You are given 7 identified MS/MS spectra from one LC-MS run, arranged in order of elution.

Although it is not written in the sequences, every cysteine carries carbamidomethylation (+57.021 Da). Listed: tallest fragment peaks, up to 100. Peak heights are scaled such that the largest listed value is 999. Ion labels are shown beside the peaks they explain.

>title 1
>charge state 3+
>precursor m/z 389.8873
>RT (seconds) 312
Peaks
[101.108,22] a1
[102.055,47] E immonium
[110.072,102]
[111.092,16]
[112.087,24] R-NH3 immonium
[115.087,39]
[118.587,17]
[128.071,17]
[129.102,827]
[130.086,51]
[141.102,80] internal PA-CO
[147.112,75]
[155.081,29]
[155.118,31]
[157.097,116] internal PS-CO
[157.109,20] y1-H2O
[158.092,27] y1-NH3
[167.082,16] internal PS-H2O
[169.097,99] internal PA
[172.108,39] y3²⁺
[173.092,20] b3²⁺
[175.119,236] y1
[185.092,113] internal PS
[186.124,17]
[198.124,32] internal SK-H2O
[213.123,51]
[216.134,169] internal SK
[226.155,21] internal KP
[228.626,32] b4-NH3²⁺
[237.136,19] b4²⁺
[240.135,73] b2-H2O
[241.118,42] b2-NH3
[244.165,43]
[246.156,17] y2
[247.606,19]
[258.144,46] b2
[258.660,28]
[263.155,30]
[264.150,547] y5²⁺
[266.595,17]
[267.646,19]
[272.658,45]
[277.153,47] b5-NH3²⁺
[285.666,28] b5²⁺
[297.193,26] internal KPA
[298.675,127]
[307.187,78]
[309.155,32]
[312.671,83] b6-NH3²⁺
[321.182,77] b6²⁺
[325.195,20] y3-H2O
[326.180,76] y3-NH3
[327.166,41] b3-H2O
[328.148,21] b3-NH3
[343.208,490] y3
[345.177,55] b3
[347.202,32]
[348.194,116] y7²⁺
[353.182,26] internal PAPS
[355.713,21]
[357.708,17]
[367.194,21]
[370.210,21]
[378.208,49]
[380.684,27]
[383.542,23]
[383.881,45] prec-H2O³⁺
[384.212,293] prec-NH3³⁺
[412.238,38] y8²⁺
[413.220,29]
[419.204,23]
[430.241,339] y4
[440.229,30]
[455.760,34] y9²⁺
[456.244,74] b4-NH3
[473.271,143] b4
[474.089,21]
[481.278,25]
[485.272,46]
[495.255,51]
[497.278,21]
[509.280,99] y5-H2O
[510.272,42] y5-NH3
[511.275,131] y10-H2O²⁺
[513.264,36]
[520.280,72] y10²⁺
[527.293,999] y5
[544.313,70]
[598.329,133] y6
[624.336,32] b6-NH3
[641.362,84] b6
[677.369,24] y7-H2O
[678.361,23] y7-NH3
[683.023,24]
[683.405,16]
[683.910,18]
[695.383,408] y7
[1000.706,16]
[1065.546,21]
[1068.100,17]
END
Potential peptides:
1. KESKPAPSPAR - near certain
Molecular formula: C50H86N16O16 | Matched intensity: 71%

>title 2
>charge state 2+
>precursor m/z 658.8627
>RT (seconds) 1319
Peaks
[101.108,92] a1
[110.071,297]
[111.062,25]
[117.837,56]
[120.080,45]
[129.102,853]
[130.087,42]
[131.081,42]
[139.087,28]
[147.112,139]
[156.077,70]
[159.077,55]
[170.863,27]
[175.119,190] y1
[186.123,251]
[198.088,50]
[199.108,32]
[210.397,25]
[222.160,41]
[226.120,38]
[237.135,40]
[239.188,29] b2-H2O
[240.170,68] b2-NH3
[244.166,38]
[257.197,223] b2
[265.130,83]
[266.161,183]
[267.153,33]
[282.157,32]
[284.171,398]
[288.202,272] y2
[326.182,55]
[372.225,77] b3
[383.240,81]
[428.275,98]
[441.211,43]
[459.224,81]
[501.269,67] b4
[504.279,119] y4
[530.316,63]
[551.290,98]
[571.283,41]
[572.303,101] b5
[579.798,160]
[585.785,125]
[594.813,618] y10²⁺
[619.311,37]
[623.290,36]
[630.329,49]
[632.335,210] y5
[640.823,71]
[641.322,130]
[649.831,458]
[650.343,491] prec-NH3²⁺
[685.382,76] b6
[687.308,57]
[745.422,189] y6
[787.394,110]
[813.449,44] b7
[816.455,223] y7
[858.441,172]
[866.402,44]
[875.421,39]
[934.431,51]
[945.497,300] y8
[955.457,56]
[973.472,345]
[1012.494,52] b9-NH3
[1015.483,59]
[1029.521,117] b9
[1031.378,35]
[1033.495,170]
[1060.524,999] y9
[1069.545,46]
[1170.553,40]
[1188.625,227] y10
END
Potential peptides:
1. KKDEALQSELR - near certain
Molecular formula: C55H97N17O20 | Matched intensity: 45%
Probably co-isolated: GTGKDAEQFVHK (2+, m/z 658.83): 147.112 y1, 159.077 b2, 284.171 y2, 383.240 y3, 858.441 y7, 934.431 b9, 973.472 y8, 1033.495 b10, 1170.553 b11

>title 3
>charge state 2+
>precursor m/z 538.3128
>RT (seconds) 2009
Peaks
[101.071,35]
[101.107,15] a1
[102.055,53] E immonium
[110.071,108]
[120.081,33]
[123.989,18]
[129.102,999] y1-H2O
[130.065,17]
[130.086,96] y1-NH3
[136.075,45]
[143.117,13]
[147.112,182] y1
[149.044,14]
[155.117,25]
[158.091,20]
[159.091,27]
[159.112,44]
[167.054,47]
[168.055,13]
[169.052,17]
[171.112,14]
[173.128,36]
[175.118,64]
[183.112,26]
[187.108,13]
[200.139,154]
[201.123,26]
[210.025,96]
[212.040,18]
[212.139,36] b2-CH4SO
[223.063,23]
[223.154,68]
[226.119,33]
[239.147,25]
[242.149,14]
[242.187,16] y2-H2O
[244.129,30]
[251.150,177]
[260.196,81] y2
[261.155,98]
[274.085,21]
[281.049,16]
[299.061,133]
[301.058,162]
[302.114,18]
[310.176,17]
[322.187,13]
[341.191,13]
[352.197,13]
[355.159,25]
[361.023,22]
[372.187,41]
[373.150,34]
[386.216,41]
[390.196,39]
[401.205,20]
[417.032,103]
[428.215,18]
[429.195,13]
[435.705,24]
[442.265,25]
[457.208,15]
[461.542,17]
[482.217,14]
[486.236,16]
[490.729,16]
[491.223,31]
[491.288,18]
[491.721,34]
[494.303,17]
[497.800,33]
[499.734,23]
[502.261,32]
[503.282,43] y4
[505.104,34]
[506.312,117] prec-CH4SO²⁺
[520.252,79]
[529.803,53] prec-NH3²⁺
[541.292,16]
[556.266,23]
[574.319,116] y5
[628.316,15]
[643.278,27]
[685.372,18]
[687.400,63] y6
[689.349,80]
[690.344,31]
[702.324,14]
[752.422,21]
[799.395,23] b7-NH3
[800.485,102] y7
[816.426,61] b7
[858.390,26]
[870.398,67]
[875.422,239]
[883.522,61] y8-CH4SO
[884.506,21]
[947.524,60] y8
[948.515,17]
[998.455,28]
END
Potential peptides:
1. KM(+15.99)LLANEIK - near certain
Molecular formula: C47H86N12O14S | Matched intensity: 40%
Probably co-isolated: AKWDAIENK (2+, m/z 537.78): 200.139 b2, 261.155 y2, 386.216 b3, 390.196 y3, 689.349 y6, 875.422 y7

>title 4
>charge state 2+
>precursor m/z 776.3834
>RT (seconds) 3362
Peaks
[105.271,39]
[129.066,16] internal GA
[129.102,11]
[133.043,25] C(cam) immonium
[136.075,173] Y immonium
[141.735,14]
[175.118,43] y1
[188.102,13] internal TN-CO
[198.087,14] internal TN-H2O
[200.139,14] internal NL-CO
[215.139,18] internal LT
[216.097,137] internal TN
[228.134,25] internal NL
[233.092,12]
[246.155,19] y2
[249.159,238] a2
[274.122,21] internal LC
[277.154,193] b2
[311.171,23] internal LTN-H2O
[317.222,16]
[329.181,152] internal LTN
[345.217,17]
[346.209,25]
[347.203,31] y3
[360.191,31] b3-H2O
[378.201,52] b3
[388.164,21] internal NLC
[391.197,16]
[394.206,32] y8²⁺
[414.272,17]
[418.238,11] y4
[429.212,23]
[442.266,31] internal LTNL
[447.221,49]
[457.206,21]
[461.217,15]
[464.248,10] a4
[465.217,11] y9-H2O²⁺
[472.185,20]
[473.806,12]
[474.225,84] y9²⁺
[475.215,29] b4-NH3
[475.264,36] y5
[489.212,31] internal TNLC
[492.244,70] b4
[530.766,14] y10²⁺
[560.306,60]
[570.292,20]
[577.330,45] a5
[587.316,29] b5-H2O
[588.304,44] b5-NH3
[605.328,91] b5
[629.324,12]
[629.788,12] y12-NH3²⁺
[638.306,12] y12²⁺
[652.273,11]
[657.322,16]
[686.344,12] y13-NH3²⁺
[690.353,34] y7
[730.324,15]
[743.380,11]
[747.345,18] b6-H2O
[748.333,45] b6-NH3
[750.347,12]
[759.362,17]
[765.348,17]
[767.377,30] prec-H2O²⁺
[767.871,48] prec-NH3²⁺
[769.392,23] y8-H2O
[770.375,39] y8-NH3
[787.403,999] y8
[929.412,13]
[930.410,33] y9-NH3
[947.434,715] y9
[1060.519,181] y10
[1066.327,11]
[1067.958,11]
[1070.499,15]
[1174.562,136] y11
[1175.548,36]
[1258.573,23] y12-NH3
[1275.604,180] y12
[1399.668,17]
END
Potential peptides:
1. YLTNLCPTNGATAR - near certain
Molecular formula: C65H106N20O22S | Matched intensity: 88%

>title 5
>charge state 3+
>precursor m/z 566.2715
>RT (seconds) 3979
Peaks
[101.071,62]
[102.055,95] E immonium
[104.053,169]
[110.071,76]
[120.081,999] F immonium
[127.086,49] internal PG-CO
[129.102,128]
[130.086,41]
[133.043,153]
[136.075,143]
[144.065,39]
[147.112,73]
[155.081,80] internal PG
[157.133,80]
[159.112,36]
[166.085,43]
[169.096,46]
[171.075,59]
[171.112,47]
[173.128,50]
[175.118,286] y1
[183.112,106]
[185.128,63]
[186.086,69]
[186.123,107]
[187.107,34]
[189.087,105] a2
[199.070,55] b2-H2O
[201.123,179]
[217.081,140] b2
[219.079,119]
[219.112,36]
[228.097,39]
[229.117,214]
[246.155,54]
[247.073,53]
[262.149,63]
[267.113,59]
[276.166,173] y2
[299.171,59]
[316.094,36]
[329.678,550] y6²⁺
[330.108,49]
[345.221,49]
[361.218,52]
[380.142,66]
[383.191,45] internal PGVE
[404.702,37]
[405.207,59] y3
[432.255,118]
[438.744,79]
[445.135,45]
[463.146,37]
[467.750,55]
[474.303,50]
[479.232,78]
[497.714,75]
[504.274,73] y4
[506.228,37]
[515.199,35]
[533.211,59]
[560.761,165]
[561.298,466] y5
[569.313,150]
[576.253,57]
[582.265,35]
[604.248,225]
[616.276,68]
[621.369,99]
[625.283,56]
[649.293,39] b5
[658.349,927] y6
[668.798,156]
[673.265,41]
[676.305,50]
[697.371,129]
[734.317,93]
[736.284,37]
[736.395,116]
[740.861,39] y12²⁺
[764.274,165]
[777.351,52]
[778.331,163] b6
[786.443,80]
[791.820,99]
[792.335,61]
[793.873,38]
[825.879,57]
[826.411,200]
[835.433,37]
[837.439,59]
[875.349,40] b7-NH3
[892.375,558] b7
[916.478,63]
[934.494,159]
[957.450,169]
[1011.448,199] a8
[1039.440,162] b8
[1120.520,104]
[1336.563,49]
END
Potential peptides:
1. DTERFENFPGVETR - near certain
Molecular formula: C73H109N21O26 | Matched intensity: 46%
Probably co-isolated: IDMSEYMEQHSVAR (3+, m/z 565.92): 229.117 b2, 246.155 y2, 345.221 y3, 432.255 y4, 569.313 y5, 697.371 y6, 826.411 y7, 957.450 y8, 1120.520 y9

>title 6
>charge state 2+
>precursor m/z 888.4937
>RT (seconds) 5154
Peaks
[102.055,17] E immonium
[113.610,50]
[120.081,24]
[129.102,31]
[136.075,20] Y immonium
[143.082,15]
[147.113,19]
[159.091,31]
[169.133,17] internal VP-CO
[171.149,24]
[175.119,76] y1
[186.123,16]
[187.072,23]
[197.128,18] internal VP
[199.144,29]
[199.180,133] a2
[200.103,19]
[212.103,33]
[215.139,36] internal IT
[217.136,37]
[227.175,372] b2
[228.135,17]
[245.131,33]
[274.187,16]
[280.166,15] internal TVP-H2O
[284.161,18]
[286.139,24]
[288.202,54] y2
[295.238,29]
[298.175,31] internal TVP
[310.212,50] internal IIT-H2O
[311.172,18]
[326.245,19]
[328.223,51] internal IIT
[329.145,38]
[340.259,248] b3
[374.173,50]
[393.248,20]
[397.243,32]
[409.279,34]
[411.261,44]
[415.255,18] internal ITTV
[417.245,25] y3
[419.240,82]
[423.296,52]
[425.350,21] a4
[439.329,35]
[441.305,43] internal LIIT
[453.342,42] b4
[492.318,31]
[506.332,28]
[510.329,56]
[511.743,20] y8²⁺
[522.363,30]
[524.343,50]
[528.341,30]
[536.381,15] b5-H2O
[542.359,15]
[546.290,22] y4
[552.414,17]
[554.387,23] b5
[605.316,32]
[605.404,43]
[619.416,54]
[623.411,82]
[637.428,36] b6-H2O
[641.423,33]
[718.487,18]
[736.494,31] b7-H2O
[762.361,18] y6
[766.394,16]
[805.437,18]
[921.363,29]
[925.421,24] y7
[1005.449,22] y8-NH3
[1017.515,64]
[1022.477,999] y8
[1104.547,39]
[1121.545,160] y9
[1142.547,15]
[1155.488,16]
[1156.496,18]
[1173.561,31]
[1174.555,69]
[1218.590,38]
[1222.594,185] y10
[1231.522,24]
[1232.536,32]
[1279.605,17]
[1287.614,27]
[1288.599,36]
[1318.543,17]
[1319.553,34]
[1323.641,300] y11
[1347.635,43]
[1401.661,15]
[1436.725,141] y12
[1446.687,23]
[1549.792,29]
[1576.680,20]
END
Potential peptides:
1. LLIITTVPYSEEEIR - near certain
Molecular formula: C81H134N18O26 | Matched intensity: 61%

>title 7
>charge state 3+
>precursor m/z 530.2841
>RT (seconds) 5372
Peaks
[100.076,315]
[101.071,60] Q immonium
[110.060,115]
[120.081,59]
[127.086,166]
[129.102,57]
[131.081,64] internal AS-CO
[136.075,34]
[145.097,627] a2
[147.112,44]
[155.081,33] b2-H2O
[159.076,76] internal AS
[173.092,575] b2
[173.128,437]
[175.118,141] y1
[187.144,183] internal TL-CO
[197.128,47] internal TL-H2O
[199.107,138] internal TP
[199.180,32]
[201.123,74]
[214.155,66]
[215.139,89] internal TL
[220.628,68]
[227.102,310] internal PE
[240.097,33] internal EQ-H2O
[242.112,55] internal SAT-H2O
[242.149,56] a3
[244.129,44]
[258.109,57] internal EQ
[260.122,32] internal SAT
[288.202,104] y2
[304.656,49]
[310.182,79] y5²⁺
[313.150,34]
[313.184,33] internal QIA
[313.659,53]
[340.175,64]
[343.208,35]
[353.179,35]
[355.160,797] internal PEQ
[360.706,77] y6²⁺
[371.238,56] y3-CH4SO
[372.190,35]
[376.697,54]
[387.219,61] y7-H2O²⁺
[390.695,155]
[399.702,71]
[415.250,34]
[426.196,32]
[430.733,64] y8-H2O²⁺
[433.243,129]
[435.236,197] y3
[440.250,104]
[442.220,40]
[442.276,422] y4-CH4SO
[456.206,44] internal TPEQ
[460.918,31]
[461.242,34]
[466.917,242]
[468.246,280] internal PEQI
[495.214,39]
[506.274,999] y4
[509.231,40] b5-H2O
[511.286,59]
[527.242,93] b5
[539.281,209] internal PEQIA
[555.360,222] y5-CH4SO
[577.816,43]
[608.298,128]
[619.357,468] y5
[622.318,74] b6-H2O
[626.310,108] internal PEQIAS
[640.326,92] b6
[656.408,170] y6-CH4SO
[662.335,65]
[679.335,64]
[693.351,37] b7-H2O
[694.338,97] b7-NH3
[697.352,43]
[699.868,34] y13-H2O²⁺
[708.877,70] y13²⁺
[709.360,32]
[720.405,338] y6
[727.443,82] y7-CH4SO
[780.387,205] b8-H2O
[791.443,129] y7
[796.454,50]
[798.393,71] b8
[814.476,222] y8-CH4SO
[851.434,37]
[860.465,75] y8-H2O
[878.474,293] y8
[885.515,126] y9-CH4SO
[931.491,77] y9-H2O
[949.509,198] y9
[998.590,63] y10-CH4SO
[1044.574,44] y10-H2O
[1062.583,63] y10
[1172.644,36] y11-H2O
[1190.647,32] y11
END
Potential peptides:
1. ATPEQIASATLAM(+15.99)LR - near certain
Molecular formula: C67H117N19O23S | Matched intensity: 74%

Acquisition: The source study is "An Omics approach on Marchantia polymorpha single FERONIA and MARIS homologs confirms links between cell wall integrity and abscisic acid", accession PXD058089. Sample organism: Marchantia polymorpha. The sample: run type: fraction series; material: thallus with rhizoids; pooled conditions: Tak-1, Tak-2, Mpfer-1, Mpmri-1; extract: strong cation exchange fractionation; fraction: SCX fraction 8. Peptides were produced with trypsin as the protease. Instrument: Q Exactive Plus, HCD.